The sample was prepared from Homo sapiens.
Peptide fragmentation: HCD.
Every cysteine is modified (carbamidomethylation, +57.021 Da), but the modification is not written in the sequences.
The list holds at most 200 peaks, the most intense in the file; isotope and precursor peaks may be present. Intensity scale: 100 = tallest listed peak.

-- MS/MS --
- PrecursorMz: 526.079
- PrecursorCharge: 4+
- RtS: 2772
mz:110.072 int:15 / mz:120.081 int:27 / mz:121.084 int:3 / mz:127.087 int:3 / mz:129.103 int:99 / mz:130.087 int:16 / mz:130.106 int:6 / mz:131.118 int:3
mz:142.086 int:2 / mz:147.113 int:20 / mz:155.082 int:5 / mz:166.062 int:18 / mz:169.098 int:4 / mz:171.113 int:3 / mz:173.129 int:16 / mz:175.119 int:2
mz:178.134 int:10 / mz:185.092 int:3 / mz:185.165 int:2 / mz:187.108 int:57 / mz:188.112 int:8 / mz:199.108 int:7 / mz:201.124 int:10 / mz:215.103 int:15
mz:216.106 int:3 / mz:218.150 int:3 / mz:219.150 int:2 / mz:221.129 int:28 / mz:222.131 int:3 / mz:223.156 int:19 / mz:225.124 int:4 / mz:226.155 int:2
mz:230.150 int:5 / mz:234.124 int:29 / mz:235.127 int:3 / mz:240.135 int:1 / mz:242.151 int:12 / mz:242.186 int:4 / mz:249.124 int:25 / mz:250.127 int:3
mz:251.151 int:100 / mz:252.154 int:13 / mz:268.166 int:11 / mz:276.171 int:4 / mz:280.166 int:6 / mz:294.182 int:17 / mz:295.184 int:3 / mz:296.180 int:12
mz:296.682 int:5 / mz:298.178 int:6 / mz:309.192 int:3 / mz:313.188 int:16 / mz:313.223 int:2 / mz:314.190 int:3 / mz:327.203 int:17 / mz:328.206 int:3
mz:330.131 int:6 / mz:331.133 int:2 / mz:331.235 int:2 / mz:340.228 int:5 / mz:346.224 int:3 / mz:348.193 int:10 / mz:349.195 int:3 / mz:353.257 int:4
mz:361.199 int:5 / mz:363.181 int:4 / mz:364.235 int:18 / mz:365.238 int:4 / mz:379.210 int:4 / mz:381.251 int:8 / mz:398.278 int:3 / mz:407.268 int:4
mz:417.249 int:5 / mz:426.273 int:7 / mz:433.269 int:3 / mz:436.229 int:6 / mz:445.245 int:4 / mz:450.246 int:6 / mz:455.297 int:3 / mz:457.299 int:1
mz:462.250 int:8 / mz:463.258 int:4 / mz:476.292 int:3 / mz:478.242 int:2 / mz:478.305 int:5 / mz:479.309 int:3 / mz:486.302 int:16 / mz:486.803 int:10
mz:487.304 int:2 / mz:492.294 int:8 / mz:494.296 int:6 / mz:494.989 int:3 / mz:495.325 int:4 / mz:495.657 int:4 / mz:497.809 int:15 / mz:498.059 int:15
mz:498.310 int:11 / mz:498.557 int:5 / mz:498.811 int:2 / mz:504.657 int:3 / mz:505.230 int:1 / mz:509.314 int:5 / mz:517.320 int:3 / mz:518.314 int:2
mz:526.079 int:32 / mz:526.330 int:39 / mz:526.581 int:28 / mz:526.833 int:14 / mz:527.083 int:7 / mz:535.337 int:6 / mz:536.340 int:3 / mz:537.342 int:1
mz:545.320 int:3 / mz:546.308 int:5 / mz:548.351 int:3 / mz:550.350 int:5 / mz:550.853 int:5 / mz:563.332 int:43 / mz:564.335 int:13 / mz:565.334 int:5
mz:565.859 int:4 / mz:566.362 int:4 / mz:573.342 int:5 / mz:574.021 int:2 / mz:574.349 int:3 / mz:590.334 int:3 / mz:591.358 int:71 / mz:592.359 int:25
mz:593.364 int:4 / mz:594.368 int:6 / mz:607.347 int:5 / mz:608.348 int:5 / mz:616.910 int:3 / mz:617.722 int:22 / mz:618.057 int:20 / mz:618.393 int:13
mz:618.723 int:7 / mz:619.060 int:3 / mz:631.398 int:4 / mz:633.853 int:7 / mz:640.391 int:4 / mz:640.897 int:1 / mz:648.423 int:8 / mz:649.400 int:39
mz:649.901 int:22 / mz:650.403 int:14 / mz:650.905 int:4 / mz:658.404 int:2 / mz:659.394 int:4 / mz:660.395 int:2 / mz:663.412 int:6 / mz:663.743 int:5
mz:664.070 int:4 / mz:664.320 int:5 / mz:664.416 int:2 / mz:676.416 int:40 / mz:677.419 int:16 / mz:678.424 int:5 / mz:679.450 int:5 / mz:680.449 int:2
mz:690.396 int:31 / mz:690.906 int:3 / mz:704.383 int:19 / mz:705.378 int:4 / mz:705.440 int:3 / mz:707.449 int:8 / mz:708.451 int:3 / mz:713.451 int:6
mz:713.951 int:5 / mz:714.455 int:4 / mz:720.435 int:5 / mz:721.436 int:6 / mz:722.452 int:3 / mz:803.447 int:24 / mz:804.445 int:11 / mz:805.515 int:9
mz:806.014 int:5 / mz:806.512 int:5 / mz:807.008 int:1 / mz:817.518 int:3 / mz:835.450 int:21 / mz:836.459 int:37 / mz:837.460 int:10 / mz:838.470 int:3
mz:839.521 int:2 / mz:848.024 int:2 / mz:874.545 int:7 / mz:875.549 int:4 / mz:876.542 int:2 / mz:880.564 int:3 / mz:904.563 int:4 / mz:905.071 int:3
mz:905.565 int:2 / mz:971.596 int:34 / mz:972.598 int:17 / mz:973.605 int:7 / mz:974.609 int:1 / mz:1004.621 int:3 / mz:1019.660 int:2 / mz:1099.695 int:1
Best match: LHLQALKPTKPGLLPSLFK
Probability: 0.99
Calculated monoisotopic mass: 2100.2823 Da | Bonds covered: 16 of 18 | Protein: Protein Z-dependent protease inhibitor (SERPINA10, Q9UK55) | Order not shown by the fragments: P8-T9
Peak annotations:
b2	251.151
y1-H2O	129.103
y5	591.358
b5	563.332
b6	676.416
y12(2+)	649.400
prec(4+) isotope	526.330
y9	971.596
prec(4+)	526.079
prec(4+) 2nd isotope	526.581
immonium F	120.081
y5 isotope	592.359
y17(3+)	617.722
y12(2+) isotope	649.901
y17(3+) isotope	618.057
y1	147.113
a2	223.156
b3	364.235
int(KPT)	327.203
y9 isotope	972.598
y2	294.182
int(SL-CO)	173.129
y9(2+)	486.302
int(LQA)	313.188
b6 isotope	677.419
y1-NH3	130.087
immonium H	110.072
y18(4+) isotope	498.059
y18(4+)	497.809
y12(2+) 2nd isotope	650.403
prec(4+) 3rd isotope	526.833
b5 isotope	564.335
b2 isotope	252.154
y17(3+) 2nd isotope	618.393
int(LQ)	242.151
y5(2+)	296.180
y18(4+) 2nd isotope	498.310
int(PGL)	268.166
int(SL)	201.124
int(SLF)	348.193
y9(2+) isotope	486.803
y15(2+)	805.515
int(PGLL)	381.251
a6	648.423
b4	492.294
y8	874.545
int(PT)	199.108
y9 2nd isotope	973.605
int(LQAL)	426.273
y17(3+) 3rd isotope	618.723
y1-H2O isotope	130.106
y4	494.296
y18(3+)	663.412
a5	535.337
int(LPS)	298.178
int(LPS-H2O)	280.166
y13(2+)	713.451
int(HLQA)	450.246
b5-NH3	546.308
int(PGLLP)	478.305
y15(2+) isotope	806.014
int(PG)	155.082
y13(2+) isotope	713.951
y18(3+) isotope	663.743
y10(2+) isotope	550.853
int(TK)	230.150
y5(2+) isotope	296.682
y10(2+)	550.350
int(PGLLPS)	565.334
y18(4+) 3rd isotope	498.557
b6 2nd isotope	678.424
y5-H2O	573.342
y15(2+) 2nd isotope	806.512
b10(2+)	565.859
y2-H2O	276.171
int(LK)	242.186
int(PSLF)	445.245
y8 isotope	875.549
y13(2+) 2nd isotope	714.455
y12-H2O(2+)	640.391
b3 isotope	365.238
b10(2+) isotope	566.362
y5 2nd isotope	593.364
y3	407.268
int(HLQ)	379.210
b17(2+)	904.563
b6-NH3	659.394
y12(2+) 3rd isotope	650.905
y12(3+)	433.269
int(PG-CO)	127.087
y2 isotope	295.184
int(KPT) isotope	328.206
int(GL)	171.113
a5 isotope	536.340
y5-H2O isotope	574.349
y4-H2O	476.292
int(PS)	185.092
int(KPTK)	455.297
y7	817.518
b3-H2O	346.224
b5-H2O	545.320
int(KPT-H2O)	309.192
immonium F isotope	121.084
int(LQA) isotope	314.190
int(PGLLP) isotope	479.309
b17(2+) isotope	905.071
int(SLF) isotope	349.195
int(KP)	226.155
b6-NH3 isotope	660.395
y9(2+) 2nd isotope	487.304
b16(2+)	848.024
b6-H2O	658.404
b17(2+) 2nd isotope	905.565
int(ALK)	313.223
y10	1099.695
y15(2+) 3rd isotope	807.008
y9 3rd isotope	974.609
a5 2nd isotope	537.342
y12-H2O(2+) isotope	640.897